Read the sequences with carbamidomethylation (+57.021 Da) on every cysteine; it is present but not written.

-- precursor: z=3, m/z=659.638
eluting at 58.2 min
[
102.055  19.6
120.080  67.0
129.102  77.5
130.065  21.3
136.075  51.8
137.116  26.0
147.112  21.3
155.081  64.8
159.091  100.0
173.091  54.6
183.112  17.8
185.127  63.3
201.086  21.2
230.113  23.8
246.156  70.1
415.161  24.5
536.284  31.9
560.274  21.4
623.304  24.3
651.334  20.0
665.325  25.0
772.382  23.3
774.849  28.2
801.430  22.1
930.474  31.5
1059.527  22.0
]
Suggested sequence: EALDTSDWEEK[Label:13C(6)15N(2)]EFGFR[Label:13C(6)15N(4)]
Confidence in the match: very strong, 99%
Mods: a heavy SILAC label on K11 and a heavy SILAC label on R16; Calculated mass: 1975.8919 Da; Matched intensity: 52%; Backbone bonds with an ion: 9 of 15; Protein match: Adrenocortical dysplasia protein homolog (ACD, Q96AP0); Protein positions: 74-89; Protein's organism: Homo sapiens
Peak assignments: 185.127 y1 | 536.284 y4 | 665.325 y5 | 801.430 y6 | 930.474 y7 | 1059.527 y8 | 623.304 y9^2 | 774.849 y12^2 | 201.086 b2 | 102.055 a1 | 173.091 a2 | 120.080 immonium F | 159.091 immonium W

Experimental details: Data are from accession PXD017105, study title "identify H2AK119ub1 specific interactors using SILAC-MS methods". Sample source (organism): Homo sapiens. Sample conditions: strain: HEK293T; material: nuclear extract pull-down; extract: mononucleosome pull-down, in-gel digest; bait: H2AK119ub1 mononucleosome and unmodified H2A mononucleosome mixed. Digestion enzyme: trypsin. Setup: Q Exactive, HCD.